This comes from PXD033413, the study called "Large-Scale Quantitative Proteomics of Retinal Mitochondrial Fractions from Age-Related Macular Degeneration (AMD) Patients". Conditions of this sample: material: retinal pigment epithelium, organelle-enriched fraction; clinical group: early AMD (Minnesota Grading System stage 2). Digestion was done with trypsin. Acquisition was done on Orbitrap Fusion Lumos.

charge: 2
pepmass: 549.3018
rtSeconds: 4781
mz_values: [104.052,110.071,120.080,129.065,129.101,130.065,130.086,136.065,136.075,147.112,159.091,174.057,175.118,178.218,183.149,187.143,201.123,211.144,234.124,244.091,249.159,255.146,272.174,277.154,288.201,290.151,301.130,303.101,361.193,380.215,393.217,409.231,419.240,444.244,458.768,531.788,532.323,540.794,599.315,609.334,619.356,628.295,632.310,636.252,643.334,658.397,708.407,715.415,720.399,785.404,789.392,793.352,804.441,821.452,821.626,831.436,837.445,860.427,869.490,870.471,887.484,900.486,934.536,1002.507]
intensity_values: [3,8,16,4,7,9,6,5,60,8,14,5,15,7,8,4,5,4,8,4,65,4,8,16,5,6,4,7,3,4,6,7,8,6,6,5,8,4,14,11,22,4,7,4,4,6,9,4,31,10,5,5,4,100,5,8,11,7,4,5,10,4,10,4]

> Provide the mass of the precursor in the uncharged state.
1096.589 Da. Working: subtract the proton mass 1.00728 from the m/z, then multiply by 2.

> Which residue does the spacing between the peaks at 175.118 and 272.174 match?
Observed 97.056, residue mass 97.053, matched to proline (P).

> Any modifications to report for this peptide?
Modifications to report: none.

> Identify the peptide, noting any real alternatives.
{"YLTTSLFPR": "very high"}

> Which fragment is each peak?
175.118 -> y1 +R, 272.174 -> y2 +P, 419.240 -> y3 +F, 532.323 -> y4 +L, 619.356 -> y5 +S, 720.399 -> y6 +T, 821.452 -> y7 +T, 934.536 -> y8 +L, 277.154 -> b2 +YL, 255.146 -> y2-NH3, 458.768 -> y8-H2O²⁺, 249.159 -> a2, 540.794 -> precursor-NH3²⁺, 201.123 -> internal SL, 120.080 -> Imm-F, 136.075 -> Imm-Y

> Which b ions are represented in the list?
b2.